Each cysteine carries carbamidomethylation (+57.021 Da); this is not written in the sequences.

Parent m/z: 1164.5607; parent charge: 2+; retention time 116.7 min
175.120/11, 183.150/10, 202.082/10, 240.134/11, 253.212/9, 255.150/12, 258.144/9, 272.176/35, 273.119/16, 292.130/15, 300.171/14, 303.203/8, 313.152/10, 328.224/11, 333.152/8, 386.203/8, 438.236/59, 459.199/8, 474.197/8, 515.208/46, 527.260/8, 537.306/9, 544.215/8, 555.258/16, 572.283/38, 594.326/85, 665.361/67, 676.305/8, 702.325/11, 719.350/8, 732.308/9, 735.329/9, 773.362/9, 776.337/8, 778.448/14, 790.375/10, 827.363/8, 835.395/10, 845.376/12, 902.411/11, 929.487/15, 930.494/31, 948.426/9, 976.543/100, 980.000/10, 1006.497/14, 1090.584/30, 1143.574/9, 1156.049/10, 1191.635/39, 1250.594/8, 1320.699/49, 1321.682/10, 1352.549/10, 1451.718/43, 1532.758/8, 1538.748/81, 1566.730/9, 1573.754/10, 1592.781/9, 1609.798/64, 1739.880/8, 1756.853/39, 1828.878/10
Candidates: {"WLSNAFASMETNPTLAGVYQK": "90%"}
Monoisotopic mass: 2327.1256 Da
Explained intensity: 65%
Cleavages seen: 13 of 20
From protein: Peptidase M20 domain-containing protein 2 (NEMVEDRAFT_v1g227851, A7RFH7)
Position in protein: 277-297
Protein's organism: Nematostella vectensis
Precursor neutral mass: 2327.107 Da
Ion assignments: y9 = 976.543; y5 = 594.326; y14 = 1538.748; y6 = 665.361; y15 = 1609.798; y3 = 438.236; y13 = 1451.718; y11 = 1191.635; y16 = 1756.853; b5 = 572.283; a2 = 272.176; y10 = 1090.584; b5-NH3 = 555.258; internal SNA = 273.119; internal YQ = 292.130; b2 = 300.171; y7 = 778.448; b6-NH3 = 702.325; prec-NH3^2 = 1156.049; internal TNP = 313.152; internal SN = 202.082; y4 = 537.306; b7-NH3 = 773.362; y2-NH3 = 258.144; internal LSNA = 386.203; b6 = 719.350

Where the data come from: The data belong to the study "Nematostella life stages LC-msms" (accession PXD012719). The sample was taken from Nematostella vectensis. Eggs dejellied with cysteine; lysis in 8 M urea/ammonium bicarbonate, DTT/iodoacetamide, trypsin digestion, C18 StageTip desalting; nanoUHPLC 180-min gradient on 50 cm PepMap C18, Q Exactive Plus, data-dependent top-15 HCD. The enzyme used for digestion was trypsin. The method of fragmentation was HCD.